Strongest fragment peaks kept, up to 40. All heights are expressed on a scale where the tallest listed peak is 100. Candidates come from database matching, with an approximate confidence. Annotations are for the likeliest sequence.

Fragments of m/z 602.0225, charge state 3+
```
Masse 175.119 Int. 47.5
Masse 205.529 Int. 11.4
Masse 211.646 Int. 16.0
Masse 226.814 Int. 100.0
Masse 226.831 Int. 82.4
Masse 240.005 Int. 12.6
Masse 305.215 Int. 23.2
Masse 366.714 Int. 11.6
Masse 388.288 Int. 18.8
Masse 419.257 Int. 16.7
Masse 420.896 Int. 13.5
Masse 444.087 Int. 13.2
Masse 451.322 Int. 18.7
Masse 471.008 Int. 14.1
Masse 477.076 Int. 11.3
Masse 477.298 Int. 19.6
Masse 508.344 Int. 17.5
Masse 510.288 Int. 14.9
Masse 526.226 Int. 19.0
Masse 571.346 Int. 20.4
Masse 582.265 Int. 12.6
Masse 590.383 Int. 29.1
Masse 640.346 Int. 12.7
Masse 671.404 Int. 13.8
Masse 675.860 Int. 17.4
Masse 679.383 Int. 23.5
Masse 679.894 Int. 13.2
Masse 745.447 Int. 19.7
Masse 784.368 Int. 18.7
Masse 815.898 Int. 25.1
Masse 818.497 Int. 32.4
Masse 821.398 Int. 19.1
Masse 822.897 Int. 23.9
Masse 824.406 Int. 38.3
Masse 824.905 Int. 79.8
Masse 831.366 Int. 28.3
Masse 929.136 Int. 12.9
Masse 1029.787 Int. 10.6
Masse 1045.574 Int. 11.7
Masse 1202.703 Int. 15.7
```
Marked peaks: none
Plausible peptides: unknown
Precursor neutral mass: 1803.046 Da

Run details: Sample source (organism): Bdellovibrio bacteriovorus HD100. Experimental condition: strain: HD100 and K-12 MG1655; material: cell pellet; genotype: wild type; medium: Ca/HEPES buffer. Proteolysis was carried out with trypsin. Data were collected on Orbitrap Fusion Lumos.